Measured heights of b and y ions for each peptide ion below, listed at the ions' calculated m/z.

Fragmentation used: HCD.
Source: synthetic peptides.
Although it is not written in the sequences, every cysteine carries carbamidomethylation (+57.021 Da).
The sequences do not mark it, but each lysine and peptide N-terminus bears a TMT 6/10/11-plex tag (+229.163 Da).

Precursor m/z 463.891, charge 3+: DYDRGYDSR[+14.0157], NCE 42
189.135/29.00 "y1"
276.167/100.00 "y2"
345.197/27.00 "b1"
384.193/13.00 "y6++"
390.198/3.00 "b4++"
391.194/15.00 "y3"
418.709/3.00 "b5++"
441.707/2.00 "y7++"
500.240/3.00 "b6++"
508.260/12.00 "b2"
523.239/16.00 "y8++"
554.257/4.00 "y4"
557.754/18.99 "b7++"
601.270/1.00 "b8++"
611.278/17.00 "y5"
623.287/21.00 "b3"

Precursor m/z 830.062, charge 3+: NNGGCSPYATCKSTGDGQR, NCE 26
175.119/24.00 "y1"
303.178/2.00 "y2"
344.213/10.00 "b1"
360.199/100.00 "y3"
458.256/6.00 "b2"
475.226/4.00 "y4"
515.278/3.00 "b3"
532.247/4.00 "y5"
539.296/2.00 "y8++"
572.299/6.00 "b4"
619.311/4.00 "y9++"
633.295/5.00 "y6"
669.835/6.00 "y10++"
705.354/6.00 "y11++"
720.327/7.00 "y7"
732.330/8.00 "b5"
819.362/22.00 "b6"
835.412/9.00 "y13++"
878.928/4.00 "y14++"
884.929/5.00 "b12++"
928.445/4.00 "b13++"
978.969/4.00 "b14++"
987.454/3.00 "y16++"
1007.480/6.00 "b15++"
1015.965/8.00 "y17++"
1064.993/64.01 "b16++"
1072.986/5.00 "y18++"
1079.478/7.00 "b8"
1093.504/2.00 "b17++"
1150.515/5.00 "b9"
1157.533/18.01 "b18++"
1237.616/4.00 "y9"
1251.562/3.00 "b10"
1338.663/4.00 "y10"
1409.700/3.00 "y11"
1669.817/2.00 "y13"

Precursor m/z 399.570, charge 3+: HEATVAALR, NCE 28
175.119/12.00 "y1"
184.118/5.00 "b1++"
215.642/2.00 "y4++"
248.639/39.99 "b2++"
265.176/3.00 "y5++"
284.158/43.99 "b3++"
288.203/6.00 "y2"
334.682/26.00 "b4++"
359.240/27.00 "y3"
367.229/29.00 "b1"
384.216/4.00 "b5++"
419.735/3.00 "b6++"
430.277/100.00 "y4"
496.272/20.00 "b2"
529.346/34.01 "y5"
567.309/18.01 "b3"
630.393/27.00 "y6"
668.357/18.99 "b4"
701.430/4.00 "y7"
767.425/1.00 "b5"

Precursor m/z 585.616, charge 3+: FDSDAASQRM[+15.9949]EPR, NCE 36
175.119/13.23 "y1"
272.172/100.00 "y2"
377.239/2.94 "b1"
401.214/2.94 "y3"
492.266/11.77 "b2"
531.261/16.17 "y9++"
548.250/1.47 "y4"
579.298/2.94 "b3"
604.299/8.83 "b9++"
632.291/2.94 "y11++"
694.325/38.23 "b4"
742.338/10.30 "b11++"
765.362/11.77 "b5"
836.399/5.88 "b6"
923.431/1.47 "b7"